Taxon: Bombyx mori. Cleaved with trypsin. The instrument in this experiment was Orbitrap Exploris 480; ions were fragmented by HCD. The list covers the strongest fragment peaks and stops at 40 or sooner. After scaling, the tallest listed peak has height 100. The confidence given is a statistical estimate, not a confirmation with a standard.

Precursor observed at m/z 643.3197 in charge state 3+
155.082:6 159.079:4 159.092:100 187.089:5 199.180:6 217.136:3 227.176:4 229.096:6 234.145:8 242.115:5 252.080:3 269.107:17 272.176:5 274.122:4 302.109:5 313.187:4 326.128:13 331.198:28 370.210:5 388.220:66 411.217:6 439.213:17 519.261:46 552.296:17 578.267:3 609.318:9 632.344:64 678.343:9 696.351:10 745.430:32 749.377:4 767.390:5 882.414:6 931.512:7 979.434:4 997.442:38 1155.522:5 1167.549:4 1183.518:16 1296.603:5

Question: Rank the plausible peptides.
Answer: MHGLLGSADDWLLMGPSK (99%)

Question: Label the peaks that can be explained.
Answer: 155.082 is internal-GP, 159.079 is internal-SA, 159.092 is W immonium, 199.180 is internal-LL-CO, 227.176 is internal-LL, 234.145 is y2, 242.115 is internal-GPS, 269.107 is b2, 313.187 is y3-H2O, 326.128 is b3, 331.198 is y3, 370.210 is y4-H2O, 388.220 is y4, 411.217 is a4, 439.213 is b4, 519.261 is y5, 552.296 is b5, 609.318 is b6, 632.344 is y6, 678.343 is b7-H2O, 696.351 is b7, 745.430 is y7, 749.377 is b8-H2O, 767.390 is b8, 882.414 is b9, 931.512 is y8, 979.434 is b10-H2O, 997.442 is b10, 1155.522 is a11, 1183.518 is b11, 1296.603 is b12

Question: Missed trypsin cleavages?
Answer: None.